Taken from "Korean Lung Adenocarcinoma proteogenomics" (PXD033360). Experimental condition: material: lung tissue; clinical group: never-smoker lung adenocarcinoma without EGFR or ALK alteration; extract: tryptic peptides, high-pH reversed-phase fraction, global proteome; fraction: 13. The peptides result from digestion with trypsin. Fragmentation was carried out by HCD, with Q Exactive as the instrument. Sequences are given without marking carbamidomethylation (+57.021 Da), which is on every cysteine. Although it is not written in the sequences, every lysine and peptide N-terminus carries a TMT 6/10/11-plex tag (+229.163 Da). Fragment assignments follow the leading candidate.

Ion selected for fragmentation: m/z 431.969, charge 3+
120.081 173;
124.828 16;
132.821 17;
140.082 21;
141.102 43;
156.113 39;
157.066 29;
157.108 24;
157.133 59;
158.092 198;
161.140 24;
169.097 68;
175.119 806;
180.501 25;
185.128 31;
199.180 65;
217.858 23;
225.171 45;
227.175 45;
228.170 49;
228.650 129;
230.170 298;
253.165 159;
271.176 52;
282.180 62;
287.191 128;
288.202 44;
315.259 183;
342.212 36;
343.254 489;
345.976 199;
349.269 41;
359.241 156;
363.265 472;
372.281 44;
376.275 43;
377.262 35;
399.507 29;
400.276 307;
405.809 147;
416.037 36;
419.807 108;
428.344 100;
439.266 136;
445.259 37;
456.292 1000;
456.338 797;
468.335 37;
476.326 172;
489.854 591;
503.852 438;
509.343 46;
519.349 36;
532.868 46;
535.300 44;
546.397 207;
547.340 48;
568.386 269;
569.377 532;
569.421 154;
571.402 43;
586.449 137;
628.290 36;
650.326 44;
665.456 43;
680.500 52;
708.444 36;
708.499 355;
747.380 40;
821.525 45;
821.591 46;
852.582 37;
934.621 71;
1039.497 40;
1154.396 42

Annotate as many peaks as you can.
175.119 = y1 | 288.202 = y2 | 359.241 = y3 | 456.292 = y4 | 228.650 = y4^2 | 569.377 = y5 | 476.326 = y8^2 | 343.254 = b1 | 456.338 = b2 | 569.421 = b3 | 363.265 = b4^2 | 419.807 = b5^2 | 468.335 = b6^2 | 503.852 = b7^2 | 157.108 = y1-H2O | 158.092 = y1-NH3 | 271.176 = y2-NH3 | 342.212 = y3-NH3 | 439.266 = y4-NH3 | 934.621 = y8-NH3 | 708.499 = b4-NH3 | 315.259 = a1 | 428.344 = a2 | 141.102 = internal-PA-CO | 157.133 = internal-AL-CO | 169.097 = internal-PA | 185.128 = internal-AL | 199.180 = internal-LL-CO | 227.175 = internal-LL | 282.180 = internal-LPA | 230.170 = whole tag

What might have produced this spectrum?
LLLRLPALR (prob. 0.99)

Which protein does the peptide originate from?
Retinoic acid receptor RXR-beta (RXRB, P28702), residues 489 to 497; it is shared, with other genes numbering 4.

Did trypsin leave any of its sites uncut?
1 missed, following R4.

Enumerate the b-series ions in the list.
b1, b2, b3, b4, b5, b6 and b7.

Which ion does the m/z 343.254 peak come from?
The signal at m/z 343.254 corresponds to b1, namely the first residue (L), charge 1+.